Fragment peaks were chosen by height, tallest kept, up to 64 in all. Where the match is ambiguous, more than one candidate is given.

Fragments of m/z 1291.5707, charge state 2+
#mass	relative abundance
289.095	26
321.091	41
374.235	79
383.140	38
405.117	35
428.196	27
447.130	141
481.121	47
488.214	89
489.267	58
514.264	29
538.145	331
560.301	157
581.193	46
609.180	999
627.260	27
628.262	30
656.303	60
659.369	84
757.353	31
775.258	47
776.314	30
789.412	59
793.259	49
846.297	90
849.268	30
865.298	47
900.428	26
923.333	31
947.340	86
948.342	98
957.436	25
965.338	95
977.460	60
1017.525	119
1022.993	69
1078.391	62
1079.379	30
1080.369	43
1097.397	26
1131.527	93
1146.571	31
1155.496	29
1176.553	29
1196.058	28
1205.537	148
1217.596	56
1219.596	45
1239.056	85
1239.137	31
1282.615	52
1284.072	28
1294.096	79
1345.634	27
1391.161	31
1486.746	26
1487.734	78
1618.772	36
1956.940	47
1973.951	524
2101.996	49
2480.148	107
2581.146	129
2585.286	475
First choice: [Acetyl]-M[Oxidation]MC[Carbamidomethyl]GAPSATMPATAETQEVADQVK
Certainty: 0.65
Other contenders: [Acetyl]-MM[Oxidation]C[Carbamidomethyl]GAPSATMPATAETQEVADQVK, 0.35
The site of the modification is ambiguous.
Source protein: Cystatin-B (Cstb, Q62426); Organism: Mus musculus; Observed mass: 2581.127 Da
Ions assigned (first sequence): int. C[Carbamidomethyl]GA = 289.095, b2 = 321.091, y3 = 374.235, b3 = 481.121, int. PSATM = 488.214, y4 = 489.267, b4 = 538.145, y5 = 560.301, b5 = 609.180, y6 = 659.369, b7-H2O = 775.258, b7 = 793.259, b8-H2O = 846.297, b9-H2O = 947.340, b9-H2O iso1 = 948.342, b9 = 965.338, y9 = 1017.525, y20++ = 1022.993, b10-H2O = 1078.391, y22++ = 1131.527, y10 = 1146.571, y11 = 1217.596, y14 = 1486.746, y19-NH3 = 1956.940, y19 = 1973.951, y21 = 2101.996

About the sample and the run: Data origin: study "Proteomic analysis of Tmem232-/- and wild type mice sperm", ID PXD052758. Species sampled: Mus musculus. Sample conditions: material: sperm from caudal epididymis; time: 8 weeks old; multiplexed genotypes: Tmem232 knockout and wild type. Digest: trypsin. Measurements were performed with timsTOF Pro as the instrument. Charge deconvolution was applied to those fragments whose charge was readable.